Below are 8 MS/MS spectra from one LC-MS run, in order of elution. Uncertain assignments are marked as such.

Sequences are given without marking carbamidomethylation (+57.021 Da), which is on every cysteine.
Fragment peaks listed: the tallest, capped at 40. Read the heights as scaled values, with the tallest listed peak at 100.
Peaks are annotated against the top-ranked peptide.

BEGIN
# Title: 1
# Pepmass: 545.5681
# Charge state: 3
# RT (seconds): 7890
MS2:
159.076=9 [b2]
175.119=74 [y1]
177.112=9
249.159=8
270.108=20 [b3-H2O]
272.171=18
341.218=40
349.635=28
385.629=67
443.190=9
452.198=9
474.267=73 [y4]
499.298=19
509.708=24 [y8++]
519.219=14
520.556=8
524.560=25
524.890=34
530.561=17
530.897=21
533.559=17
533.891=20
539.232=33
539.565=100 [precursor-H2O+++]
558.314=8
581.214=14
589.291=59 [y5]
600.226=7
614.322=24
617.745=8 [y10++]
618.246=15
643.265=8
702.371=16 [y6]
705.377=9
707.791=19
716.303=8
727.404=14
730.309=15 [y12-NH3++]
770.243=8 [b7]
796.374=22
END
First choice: GTEITDDYLDGLER plus a calcium ion in place of two protons (+37.947 Da), site not determined
Estimated probability: 0.90
Observed mass: 1633.682 Da

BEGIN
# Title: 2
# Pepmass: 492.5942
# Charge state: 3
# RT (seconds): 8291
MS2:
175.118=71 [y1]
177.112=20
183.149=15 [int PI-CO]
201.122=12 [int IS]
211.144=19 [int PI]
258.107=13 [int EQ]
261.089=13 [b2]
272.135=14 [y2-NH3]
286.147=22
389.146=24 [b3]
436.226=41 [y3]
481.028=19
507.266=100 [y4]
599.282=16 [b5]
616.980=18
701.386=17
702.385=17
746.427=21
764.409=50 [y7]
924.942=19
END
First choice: MEQPIISGIAFNR
Estimated probability: 0.99
Mass error: +0.4 ppm | Explained intensity: 72% | Bond coverage: 7 of 12 | Observed mass: 1474.761 Da

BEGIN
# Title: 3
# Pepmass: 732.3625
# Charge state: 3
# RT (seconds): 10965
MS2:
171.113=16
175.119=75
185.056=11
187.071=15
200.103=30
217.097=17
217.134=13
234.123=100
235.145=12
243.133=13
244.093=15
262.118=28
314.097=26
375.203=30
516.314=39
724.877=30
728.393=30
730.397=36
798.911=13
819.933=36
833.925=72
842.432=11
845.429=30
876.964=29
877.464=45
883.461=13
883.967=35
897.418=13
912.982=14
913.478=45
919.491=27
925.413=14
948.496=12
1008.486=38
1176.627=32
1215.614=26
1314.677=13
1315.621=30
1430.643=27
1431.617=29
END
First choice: unknown
Observed mass: 2194.066 Da

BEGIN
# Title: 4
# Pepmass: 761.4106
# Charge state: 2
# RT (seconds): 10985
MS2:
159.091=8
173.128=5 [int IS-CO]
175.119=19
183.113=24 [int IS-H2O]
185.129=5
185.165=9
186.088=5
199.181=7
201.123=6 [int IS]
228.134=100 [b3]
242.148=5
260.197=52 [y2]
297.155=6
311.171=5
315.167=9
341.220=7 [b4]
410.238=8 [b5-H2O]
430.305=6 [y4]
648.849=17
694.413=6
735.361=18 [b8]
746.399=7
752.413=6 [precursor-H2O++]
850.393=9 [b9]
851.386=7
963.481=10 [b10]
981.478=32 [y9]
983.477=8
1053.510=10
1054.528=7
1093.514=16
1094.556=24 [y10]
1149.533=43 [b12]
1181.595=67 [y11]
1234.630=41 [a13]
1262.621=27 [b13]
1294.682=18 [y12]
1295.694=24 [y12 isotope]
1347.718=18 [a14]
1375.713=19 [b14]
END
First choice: GAVISLGDDIEGILK plus a sodium ion in place of a proton (+21.982 Da), site not determined
Estimated probability: 0.90
Observed mass: 1520.807 Da

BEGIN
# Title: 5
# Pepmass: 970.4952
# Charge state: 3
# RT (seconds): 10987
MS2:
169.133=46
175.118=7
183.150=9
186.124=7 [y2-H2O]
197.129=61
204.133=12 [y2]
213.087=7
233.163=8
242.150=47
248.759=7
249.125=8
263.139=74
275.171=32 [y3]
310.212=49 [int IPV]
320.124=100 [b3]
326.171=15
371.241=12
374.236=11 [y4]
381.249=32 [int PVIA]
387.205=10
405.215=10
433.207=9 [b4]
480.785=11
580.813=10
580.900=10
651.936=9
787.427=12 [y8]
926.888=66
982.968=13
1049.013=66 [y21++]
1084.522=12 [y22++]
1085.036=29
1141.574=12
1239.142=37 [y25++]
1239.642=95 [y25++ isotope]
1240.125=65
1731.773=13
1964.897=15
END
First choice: GDFIPVIAPIGVGSNGESYNINADLVAGK, carrying a sodium ion in place of a proton (+21.982 Da) at an undetermined site
Estimated probability: 0.40
Observed mass: 2908.464 Da

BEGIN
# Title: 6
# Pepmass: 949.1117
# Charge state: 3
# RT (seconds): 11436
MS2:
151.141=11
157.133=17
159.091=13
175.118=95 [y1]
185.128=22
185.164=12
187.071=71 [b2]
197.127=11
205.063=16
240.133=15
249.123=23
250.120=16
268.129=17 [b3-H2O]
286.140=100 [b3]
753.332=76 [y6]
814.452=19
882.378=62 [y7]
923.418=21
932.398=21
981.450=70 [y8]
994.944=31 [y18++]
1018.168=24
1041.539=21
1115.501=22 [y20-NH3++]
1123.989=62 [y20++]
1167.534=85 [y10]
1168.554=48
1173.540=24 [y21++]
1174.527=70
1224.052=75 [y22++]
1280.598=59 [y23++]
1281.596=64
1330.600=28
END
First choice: EGVITVEEGSGLENELSVVEGMQFDR with a sodium ion in place of a proton (+21.982 Da); the site is not settled
Estimated probability: 0.40
Observed mass: 2844.313 Da

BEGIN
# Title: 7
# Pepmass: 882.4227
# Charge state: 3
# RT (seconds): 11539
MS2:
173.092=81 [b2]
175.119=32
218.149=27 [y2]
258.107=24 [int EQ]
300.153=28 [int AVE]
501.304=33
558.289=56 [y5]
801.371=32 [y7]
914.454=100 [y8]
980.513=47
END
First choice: TAVEQEMGKYFADFLLENPNEAK isolated at M+1
Estimated probability: 0.55
Observed mass: 2644.246 Da (M+1 peak)

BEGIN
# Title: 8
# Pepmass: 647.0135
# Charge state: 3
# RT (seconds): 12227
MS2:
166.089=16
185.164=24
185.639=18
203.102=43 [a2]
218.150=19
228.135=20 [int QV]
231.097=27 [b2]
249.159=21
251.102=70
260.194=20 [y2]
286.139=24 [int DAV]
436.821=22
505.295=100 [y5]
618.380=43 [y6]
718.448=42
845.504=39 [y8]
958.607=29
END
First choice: TEMDAVVAYLQVLGTSIK isolated at M+1
Estimated probability: 0.90
Explained intensity: 55% | Bond coverage: 5 of 17 | Observed mass: 1938.019 Da (M+1 peak)

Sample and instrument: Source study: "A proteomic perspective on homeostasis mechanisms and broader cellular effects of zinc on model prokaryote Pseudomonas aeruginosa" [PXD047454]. Organism(s): Pseudomonas aeruginosa PAO1. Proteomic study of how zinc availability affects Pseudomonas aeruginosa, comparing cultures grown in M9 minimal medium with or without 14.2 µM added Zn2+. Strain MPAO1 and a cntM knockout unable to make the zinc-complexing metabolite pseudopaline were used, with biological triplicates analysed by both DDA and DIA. The sample: material: cells; medium: M9 minimal medium; time: 16 h (mid-log phase). Enzyme: trypsin. For these measurements the instrument was Q Exactive.